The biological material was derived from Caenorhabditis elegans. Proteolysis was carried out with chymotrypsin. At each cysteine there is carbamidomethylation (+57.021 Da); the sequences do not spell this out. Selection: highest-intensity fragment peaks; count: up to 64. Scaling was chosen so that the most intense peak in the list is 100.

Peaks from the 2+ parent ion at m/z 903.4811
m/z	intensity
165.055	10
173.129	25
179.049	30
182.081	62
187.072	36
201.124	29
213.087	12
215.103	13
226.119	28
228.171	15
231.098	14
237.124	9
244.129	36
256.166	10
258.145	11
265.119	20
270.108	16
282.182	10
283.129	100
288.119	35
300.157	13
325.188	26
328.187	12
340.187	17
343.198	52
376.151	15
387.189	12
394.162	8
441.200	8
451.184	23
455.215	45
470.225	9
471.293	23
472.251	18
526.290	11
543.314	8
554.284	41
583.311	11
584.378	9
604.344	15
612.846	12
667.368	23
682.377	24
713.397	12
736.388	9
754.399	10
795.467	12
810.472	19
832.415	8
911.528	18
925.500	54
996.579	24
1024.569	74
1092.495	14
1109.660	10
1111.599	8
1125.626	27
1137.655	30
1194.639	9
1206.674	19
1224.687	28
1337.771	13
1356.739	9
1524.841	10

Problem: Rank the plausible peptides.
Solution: DKVKPEIDVISIGETY
ID confidence: 0.99

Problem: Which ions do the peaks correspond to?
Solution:
y2: 283.13
b9: 1024.57
y1: 182.08
b8: 925.50
b3: 343.20
PEID internal: 455.22
PEIDV internal: 554.28
GE internal: 187.07
b2: 244.13
GET internal: 288.12
b10: 1137.66
IS internal: 201.12
b2-H2O: 226.12
b11: 1224.69
b3-H2O: 325.19
IS-CO internal: 173.13
a9: 996.58
y4-H2O: 451.18
b4: 471.29
PEIDVI internal: 667.37
y2-H2O: 265.12
b7: 810.47
b11-H2O: 1206.67
PEI internal: 340.19
GET-H2O internal: 270.11
KV internal: 228.17
ET internal: 231.10
DV internal: 215.10
IGE internal: 300.16
b12: 1337.77
ET-H2O internal: 213.09
SIGE internal: 387.19
b11++: 612.85
IDV internal: 328.19
SIG internal: 258.15
a10: 1109.66
y3-H2O: 394.16

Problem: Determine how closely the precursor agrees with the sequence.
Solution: The calculated m/z equals 903.4802; accordingly, the error equals +1.0 ppm.

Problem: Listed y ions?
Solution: y1 and y2.

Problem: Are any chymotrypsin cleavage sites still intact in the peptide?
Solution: No missed sites.